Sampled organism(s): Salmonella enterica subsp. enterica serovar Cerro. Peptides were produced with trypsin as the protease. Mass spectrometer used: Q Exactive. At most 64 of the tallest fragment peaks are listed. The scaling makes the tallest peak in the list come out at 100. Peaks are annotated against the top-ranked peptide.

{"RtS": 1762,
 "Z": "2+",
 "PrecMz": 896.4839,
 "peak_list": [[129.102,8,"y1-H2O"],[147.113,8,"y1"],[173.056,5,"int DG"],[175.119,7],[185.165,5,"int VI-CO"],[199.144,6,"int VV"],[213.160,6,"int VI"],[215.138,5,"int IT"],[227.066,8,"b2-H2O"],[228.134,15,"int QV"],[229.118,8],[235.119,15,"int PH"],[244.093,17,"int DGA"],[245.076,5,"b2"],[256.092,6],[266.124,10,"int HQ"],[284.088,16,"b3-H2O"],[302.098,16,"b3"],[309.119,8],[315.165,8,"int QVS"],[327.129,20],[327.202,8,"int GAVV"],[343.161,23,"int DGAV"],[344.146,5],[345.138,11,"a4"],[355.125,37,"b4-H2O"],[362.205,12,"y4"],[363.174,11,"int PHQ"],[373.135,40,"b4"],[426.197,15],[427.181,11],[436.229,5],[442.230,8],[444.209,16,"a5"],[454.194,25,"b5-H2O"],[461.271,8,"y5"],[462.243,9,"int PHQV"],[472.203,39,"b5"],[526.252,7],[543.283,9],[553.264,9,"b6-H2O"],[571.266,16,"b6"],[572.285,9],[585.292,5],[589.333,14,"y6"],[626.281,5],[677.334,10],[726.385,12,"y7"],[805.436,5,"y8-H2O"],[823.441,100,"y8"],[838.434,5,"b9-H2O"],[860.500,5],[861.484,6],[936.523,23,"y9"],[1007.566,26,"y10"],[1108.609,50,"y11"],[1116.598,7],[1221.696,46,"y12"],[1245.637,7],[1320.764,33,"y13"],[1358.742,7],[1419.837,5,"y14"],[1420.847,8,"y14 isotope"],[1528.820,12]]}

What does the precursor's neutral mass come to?
First m/z − 1.00728, then × 2: 1790.953 Da.

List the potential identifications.
  EDGAVVITALPHQVSGAK	secure

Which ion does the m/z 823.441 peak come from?
m/z 823.441 is labelled y8, which refers to the last 8 residues (PHQVSGAK), charge 1+.

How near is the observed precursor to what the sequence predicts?
The expected m/z is 896.4836, making the error +0.3 ppm.

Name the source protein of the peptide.
DNA topoisomerase 4 subunit A (parC, A0A2T9QBA7), residues 248 to 265; the same sequence is also encoded elsewhere (other genes: 1).